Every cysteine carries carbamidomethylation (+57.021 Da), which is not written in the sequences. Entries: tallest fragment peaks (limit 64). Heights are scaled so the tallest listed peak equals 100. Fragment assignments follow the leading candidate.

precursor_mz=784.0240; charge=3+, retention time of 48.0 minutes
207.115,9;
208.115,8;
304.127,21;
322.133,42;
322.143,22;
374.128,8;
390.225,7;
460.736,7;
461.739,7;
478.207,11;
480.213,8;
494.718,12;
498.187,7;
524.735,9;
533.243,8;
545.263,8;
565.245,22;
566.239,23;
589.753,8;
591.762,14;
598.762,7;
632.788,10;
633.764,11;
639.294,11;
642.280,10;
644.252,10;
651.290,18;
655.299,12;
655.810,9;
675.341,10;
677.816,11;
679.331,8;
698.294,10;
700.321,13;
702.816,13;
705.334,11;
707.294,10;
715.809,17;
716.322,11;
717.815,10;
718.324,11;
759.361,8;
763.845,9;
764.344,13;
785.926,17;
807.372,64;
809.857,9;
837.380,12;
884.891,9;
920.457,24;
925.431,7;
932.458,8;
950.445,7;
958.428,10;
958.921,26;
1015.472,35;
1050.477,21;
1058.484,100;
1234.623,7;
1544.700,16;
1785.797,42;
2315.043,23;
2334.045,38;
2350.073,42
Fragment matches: y4 = 478.207, y5 = 565.245, y7 = 807.372, y8 = 920.457, y8²⁺ = 460.736, y13 = 1544.700, y16²⁺ = 958.428, y18²⁺ = 1058.484, b3 = 322.143, b12²⁺ = 715.809, y13-NH3²⁺ = 764.344, b3-H2O = 304.127, b12-NH3²⁺ = 707.294, b13-NH3²⁺ = 763.845, b15-NH3²⁺ = 884.891, a2 = 207.115, parent = 2350.073
Call: AYSLENQHQNNMIELSDESK [0.90]
Backbone bonds with an ion: 8 of 19; Protein: ATP-binding cassette, subfamily B (SAMN05444388_10661, A0A1M5PVC2); Position in protein: 225-244; Neutral mass: 2349.050 Da; Residues the ladder does not order: A1-Y2, E5-Q7, H8-M12, E14-L15, D17-K20

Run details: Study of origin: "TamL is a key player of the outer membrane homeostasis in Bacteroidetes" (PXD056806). Derived from Flavobacterium johnsoniae. Sample conditions: medium: CYE medium. Digestion of the proteins employed trypsin. Acquisition was done on timsTOF Pro.